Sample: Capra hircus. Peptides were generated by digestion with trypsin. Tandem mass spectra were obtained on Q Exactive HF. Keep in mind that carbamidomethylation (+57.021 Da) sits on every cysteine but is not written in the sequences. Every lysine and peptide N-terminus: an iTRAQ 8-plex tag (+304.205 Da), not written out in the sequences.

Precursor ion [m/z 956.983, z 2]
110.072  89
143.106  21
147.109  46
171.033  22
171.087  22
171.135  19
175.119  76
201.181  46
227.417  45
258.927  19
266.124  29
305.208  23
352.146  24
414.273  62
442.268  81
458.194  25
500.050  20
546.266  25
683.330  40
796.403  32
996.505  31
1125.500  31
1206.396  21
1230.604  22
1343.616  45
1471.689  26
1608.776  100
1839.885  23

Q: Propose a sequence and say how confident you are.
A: HQAFEAELHANADR
Confidence in the match: confident, 99%
Other candidates: none

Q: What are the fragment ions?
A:
110.072 imm(H)
175.119 y1
414.273 a1
442.268 b1
458.194 y4-NH3
546.266 y5
683.330 y6
796.403 y7
996.505 y9
1343.616 y12
1471.689 y13